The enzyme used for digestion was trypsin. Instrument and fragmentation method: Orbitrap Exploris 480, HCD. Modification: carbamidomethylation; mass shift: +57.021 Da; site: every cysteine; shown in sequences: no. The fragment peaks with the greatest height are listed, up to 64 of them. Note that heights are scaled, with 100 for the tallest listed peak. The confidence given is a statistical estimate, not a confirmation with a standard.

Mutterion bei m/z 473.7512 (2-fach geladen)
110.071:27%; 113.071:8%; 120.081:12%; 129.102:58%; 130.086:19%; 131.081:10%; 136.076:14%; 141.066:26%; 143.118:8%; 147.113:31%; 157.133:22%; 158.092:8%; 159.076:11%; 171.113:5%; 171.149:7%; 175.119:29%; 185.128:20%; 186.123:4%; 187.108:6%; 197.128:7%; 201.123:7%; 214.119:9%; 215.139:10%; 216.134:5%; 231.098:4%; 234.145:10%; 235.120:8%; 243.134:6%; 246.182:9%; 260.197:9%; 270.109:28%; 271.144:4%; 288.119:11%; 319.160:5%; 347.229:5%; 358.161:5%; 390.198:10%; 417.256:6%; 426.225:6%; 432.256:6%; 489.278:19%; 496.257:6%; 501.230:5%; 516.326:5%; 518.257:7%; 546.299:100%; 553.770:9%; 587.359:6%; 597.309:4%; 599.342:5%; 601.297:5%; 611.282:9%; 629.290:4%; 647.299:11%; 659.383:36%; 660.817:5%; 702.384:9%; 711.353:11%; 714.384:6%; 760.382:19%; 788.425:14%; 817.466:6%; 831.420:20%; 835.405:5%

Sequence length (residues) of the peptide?
10 residues.

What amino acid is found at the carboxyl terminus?
It is arginine (R).

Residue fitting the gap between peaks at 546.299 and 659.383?
The match is leucine or isoleucine (L/I): gap 113.084, residue mass 113.084.

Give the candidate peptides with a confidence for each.
- GTELGGGSIR: very strong

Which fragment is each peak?
131.081 (a2); 141.066 (b2-H2O); 158.092 (y1-NH3); 159.076 (b2); 175.119 (y1); 270.109 (b3-H2O); 288.119 (b3); 432.256 (y4); 489.278 (y5); 546.299 (y6); 659.383 (y7); 788.425 (y8)